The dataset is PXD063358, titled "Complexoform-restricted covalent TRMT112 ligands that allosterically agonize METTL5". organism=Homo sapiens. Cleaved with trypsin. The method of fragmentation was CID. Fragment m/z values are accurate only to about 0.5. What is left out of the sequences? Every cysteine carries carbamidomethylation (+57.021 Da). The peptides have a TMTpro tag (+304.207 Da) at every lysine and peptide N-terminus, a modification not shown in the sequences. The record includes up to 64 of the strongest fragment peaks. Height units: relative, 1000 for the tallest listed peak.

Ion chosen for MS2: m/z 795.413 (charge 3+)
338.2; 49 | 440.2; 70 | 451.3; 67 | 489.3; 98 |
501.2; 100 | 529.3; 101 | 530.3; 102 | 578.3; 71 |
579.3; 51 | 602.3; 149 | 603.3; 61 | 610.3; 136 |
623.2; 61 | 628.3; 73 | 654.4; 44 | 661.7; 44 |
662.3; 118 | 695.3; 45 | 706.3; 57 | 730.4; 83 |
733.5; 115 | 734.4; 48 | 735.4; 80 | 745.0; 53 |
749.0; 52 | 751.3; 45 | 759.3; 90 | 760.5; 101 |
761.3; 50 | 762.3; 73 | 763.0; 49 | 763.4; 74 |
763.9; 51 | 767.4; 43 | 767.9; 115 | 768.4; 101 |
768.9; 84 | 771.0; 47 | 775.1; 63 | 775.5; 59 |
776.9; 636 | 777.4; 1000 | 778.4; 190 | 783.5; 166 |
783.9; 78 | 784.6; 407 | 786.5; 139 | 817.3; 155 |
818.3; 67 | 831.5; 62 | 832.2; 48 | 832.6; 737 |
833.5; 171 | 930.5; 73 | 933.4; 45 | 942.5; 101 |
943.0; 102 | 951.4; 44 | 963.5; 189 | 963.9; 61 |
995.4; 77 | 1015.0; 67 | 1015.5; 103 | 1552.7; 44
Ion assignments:
m/z 832.6: b(5)+
m/z 776.9: y(12)++
m/z 784.6: b(11)++
m/z 833.5: b(5)+ isotope
m/z 817.3: y(6)+
m/z 602.3: y(4)+
m/z 767.9: y(12)-H2O++
m/z 733.5: b(4)+
m/z 1015.5: b(15)-H2O++ or b(15)-NH3++
m/z 530.3: y(8)++
m/z 942.5: b(14)++
m/z 501.2: y(3)+
m/z 489.3: b(2)+
m/z 730.4: y(5)+
m/z 930.5: y(7)+
m/z 818.3: y(6)+ isotope
m/z 603.3: y(4)+ isotope
m/z 775.5: b(11)-H2O++
m/z 338.2: y(2)+
m/z 734.4: b(4)+ isotope
m/z 1552.7: y(12)+
Proposed sequence: ALPFVPM(ox)SYQLSQTYYR
Probability correct: 99%
Molecular formula: C105[13C]7H167N23[15N]2O30S; Monoisotopic mass: 2383.2207 Da; Share of listed intensity explained: 45%; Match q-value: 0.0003; Organism: Homo sapiens; Precursor neutral mass: 2383.217 Da